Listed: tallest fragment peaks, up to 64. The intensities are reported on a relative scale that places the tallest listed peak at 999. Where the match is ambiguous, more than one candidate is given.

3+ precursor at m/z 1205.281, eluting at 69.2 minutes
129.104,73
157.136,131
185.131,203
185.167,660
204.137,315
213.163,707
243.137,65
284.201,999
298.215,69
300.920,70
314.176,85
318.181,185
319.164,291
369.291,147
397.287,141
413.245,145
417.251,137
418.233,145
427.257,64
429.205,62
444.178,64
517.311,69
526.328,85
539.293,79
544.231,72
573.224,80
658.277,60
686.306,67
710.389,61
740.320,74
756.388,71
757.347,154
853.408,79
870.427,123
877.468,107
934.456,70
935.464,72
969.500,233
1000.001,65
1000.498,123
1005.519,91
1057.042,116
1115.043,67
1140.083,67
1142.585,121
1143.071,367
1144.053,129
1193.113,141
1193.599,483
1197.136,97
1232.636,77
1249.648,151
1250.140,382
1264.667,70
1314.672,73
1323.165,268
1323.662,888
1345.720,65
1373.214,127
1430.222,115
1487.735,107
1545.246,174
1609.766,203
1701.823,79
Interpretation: VIALEDDNVFLTGDIMDFWRPVYSETAVVNGK
Match confidence: fairly confident
PTMs: none | Theoretical neutral mass: 3612.7810 Da | Backbone bonds with an ion: 14 of 31 | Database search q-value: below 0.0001 | Order not fixed by the main ion series: V1-I2, L11-T12, G13-I15, M16-W19, R20-V28, G31-K32
Marked peaks:
129.104 → y1-H2O
185.167 → a2
204.137 → y2
213.163 → b2
284.201 → b3
298.215 → internal-IAL
314.176 → internal-ALE
318.181 → y3
369.291 → a4
397.287 → b4
417.251 → y4
427.257 → internal-IALE
429.205 → internal-ALED
444.178 → internal-DDNV
526.328 → b5
710.389 → y13²⁺
756.388 → b7
853.408 → b8-NH3
870.427 → b8
969.500 → b9
1000.001 → y17²⁺
1000.498 → y17²⁺ 13C
1142.585 → y20²⁺
1249.648 → y22²⁺
1250.140 → y22²⁺ 13C
1314.672 → y23-NH3²⁺
1323.165 → y23²⁺

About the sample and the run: Recorded for this sample: material: bacterial cells; medium: meat simulation medium; time: exponential growth phase. The proteins had been digested by trypsin. The measurements used Q Exactive HF-X as the mass spectrometer and HCD for fragmentation.